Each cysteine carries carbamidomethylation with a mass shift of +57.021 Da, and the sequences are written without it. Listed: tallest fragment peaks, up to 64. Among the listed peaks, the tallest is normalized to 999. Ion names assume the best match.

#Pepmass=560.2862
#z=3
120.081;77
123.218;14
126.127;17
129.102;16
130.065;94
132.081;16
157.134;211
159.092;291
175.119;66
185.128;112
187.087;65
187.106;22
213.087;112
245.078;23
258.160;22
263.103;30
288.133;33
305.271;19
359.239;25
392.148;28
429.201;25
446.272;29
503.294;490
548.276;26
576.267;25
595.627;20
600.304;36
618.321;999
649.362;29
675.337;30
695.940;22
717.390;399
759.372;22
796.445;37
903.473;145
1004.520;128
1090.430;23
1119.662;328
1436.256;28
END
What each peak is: 175.119 -> y1 | 359.239 -> y3 | 446.272 -> y4 | 503.294 -> y5 | 618.321 -> y6 | 717.390 -> y7 | 903.473 -> y8 | 1004.520 -> y9 | 185.128 -> b2 | 429.201 -> b4 | 576.267 -> b5 | 675.337 -> b6 | 600.304 -> y6-H2O | 157.134 -> a2 | 548.276 -> a5 | 245.078 -> int(ED) | 263.103 -> int(DF) | 288.133 -> int(TW) | 392.148 -> int(EDF) | 120.081 -> F immonium | 159.092 -> W immonium
First choice: ALEDFVTWVDGSAIR [99%]
Molecular formula: C76H115N19O24 | Monoisotopic mass: 1677.8362 Da | Precursor error: +0.3 ppm | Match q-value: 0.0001 | Measured neutral mass: 1677.837 Da

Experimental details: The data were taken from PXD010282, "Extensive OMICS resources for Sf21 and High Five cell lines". Organisms in this study: Spodoptera frugiperda and Trichoplusia ni. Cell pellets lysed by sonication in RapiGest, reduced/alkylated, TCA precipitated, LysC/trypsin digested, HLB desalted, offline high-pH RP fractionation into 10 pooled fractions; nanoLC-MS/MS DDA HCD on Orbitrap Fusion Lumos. Conditions of this sample: strain: High Five; material: cells; extract: tryptic peptides, high pH reversed-phase prefractionated; method: MaxQuant Andromeda peak list, HCD FTMS. The enzyme used for digestion was trypsin. Charge deconvolution was applied to those fragments whose charge was readable.